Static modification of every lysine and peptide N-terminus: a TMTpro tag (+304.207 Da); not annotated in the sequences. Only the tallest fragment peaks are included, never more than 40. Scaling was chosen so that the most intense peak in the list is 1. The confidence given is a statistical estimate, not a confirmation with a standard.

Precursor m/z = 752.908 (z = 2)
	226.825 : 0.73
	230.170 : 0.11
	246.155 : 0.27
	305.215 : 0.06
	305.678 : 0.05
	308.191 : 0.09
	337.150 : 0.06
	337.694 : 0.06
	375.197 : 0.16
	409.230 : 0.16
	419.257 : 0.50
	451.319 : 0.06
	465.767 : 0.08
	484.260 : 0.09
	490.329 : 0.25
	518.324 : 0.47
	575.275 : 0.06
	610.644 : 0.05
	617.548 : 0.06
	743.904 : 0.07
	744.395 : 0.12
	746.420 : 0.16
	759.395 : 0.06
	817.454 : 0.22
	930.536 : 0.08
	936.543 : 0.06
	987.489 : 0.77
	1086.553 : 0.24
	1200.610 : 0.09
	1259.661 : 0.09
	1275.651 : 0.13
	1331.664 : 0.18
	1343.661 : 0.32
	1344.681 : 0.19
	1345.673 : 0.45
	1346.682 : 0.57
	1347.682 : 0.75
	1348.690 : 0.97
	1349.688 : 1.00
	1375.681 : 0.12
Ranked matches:
* NVPMALAEEAR | secure
Molecular formula: C58[13C]7H110N16[15N]2O20S | Calculated mass: 1503.8040 Da | Bonds covered: 7 of 10 | Source protein: DNA primase (dnaG, Q6MR58) | Neutral mass: 1503.801 Da | Order taken from the database: P3-M4, A7-E8, A10-R11
Peak labels:
246.155 y2
375.197 y3
575.275 y5
759.395 y7
987.489 y9
1086.553 y10
419.257 b1
518.324 b2
746.420 b4
817.454 b5
930.536 b6
1259.661 b9
490.329 a2
743.904 prec-H2O^2
744.395 prec-NH3^2
484.260 internal PMALA
305.215 tag ion

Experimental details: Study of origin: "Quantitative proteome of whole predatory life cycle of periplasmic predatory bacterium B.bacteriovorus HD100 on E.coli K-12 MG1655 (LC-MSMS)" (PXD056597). The sample is from Bdellovibrio bacteriovorus HD100. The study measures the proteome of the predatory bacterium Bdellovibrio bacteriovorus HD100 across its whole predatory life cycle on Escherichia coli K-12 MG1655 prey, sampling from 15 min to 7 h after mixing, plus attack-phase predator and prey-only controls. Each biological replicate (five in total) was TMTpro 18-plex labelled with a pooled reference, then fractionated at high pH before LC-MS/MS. Conditions of this sample: strain: HD100 and K-12 MG1655; material: cell pellet; genotype: wild type; medium: Ca/HEPES buffer. Proteolysis was carried out with trypsin. Measured on Orbitrap Fusion Lumos.